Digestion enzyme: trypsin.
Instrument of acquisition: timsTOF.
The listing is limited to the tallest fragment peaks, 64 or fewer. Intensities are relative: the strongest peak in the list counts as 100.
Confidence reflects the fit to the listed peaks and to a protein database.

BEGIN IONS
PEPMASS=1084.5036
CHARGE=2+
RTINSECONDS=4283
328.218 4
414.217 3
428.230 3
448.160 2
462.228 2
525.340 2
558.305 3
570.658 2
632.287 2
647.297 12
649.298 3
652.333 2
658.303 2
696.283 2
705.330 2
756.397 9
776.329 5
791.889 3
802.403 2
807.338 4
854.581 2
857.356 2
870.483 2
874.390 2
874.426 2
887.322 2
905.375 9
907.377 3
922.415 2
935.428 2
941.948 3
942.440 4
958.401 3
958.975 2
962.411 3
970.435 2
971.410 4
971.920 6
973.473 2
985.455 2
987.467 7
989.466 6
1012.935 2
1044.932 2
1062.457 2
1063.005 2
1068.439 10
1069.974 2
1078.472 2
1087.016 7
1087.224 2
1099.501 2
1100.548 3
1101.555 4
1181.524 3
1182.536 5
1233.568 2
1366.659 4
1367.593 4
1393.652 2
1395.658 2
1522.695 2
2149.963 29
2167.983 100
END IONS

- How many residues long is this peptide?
  It contains 18 residues.

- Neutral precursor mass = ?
  2166.993 Da, which is the difference m/z − 1.00728 multiplied by 2.

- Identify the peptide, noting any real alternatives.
  1. LLTETENWLYEEGEDQAK, probability 99%

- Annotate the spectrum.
  647.297 y_6
776.329 y_7
905.375 y_8
1068.439 y_9
1181.524 y_10
1367.593 y_11
971.410 y_16++
328.218 b_3
558.305 b_5
987.467 b_8
1100.548 b_9
962.411 y_16-H2O++
970.435 b_8-NH3
2167.983 prec
971.920 y_16++ M+1